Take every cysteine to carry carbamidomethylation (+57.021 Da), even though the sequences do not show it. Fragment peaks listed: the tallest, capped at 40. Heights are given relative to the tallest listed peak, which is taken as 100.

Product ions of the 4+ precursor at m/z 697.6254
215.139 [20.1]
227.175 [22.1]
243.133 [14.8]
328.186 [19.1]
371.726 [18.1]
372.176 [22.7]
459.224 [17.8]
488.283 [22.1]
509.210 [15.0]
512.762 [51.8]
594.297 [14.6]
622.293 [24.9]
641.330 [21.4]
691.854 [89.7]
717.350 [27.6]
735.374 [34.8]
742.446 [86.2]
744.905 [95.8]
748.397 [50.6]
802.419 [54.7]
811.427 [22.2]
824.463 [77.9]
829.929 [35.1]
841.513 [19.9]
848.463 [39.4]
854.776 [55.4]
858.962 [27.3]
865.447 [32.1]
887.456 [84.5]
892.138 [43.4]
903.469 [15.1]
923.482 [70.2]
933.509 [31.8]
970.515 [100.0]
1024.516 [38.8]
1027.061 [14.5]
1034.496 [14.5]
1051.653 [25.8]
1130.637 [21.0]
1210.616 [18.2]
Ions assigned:
| m/z | ion |
|---|---|
| 215.14 | int. IT |
| 227.18 | b2 |
| 243.13 | int. LE |
| 488.28 | y4 |
| 512.76 | y9 2+ |
| 641.33 | y12 2+ |
| 691.85 | y13 2+ |
| 717.35 | y6 |
| 735.37 | b7 |
| 748.40 | y14 2+ |
| 811.43 | y23 3+ |
| 829.93 | y15 2+ |
| 848.46 | b8 |
| 865.45 | y16 2+ |
| 887.46 | y8 |
| 892.14 | y25 3+ |
| 970.52 | y18 2+ |
| 1024.52 | y9 |
| 1027.06 | y19 2+ |
| 1210.62 | y11 |
Potential peptides: {"ILENAGHLPLAYITASVHGLNDIAER": "secure"}
Chemical formula: C124H199N35O38 | Monoisotopic mass: 2786.4715 Da | Precursor error: +0.3 ppm | Backbone bonds with an ion: 15 of 25 | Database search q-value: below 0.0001 | Observed mass: 2786.472 Da | Residues the ladder does not order: N4-H7, P9-L10, S16-V17, G19-L20, N21-D22, I23-R26

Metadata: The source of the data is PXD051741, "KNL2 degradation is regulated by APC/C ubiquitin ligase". The origin of the sample is Arabidopsis thaliana. Sample conditions: extract: IgG bead affinity purification, in-gel tryptic digest. Cleaved with trypsin. The instrument was maXis.